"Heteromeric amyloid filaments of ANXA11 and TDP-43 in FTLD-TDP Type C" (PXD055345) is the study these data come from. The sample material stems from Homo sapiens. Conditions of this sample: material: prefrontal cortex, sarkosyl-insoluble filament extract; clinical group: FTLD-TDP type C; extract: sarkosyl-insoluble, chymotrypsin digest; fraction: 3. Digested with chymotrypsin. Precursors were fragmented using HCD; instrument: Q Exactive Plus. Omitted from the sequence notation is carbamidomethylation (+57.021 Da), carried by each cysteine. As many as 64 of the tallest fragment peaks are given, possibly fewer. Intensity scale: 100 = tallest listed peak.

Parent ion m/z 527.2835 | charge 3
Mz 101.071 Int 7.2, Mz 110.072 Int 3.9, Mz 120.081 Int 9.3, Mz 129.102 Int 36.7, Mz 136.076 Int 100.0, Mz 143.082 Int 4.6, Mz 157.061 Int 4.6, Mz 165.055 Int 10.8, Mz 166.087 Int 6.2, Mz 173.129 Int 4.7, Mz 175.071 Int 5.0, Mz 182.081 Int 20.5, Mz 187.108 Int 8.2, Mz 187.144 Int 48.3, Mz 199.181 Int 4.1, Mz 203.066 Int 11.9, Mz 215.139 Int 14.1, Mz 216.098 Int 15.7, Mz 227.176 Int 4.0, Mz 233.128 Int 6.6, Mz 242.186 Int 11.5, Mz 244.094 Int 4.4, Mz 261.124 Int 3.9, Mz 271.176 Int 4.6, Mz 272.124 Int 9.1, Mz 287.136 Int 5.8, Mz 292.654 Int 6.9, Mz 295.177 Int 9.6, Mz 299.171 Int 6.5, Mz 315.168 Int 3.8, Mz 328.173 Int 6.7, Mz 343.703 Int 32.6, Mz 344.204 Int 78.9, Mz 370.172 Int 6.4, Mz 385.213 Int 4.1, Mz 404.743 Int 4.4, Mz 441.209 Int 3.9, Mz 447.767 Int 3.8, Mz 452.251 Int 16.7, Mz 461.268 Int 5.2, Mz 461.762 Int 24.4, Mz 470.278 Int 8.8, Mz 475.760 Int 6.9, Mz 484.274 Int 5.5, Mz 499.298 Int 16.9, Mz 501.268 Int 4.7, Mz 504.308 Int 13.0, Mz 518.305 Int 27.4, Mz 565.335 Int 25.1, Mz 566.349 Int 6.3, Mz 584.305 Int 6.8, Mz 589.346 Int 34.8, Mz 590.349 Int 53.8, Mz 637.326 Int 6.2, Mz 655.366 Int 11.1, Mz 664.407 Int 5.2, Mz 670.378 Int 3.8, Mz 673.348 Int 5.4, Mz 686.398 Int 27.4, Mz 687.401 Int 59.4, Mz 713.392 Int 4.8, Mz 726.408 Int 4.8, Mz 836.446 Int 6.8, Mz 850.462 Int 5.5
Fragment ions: y1+ +Y 182.081, y4+ +KAA 452.251, y5+ +I 565.335, y6+ +V 664.407, y8+ +GD 836.446, b2+ +TI 215.139, b5+ +SQA 501.268, b7+ +TA 673.348, b6-H2O+ 584.305, b14-H2O++ 655.366, a2+ 187.144, internal AGD 244.094, internal KAA 271.176, internal GDV 272.124, internal SQA 287.136, internal ATAA 315.168, immonium Q 101.071, immonium Y 136.076
Best candidate: TISQATAAGDVIKAAY (0.99)
Modifications: none; Intensity explained: 32%; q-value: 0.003; Species: Homo sapiens; Order not shown by the fragments: T1-I2, S3-A5, T6-A7, G9-D10, K13-A15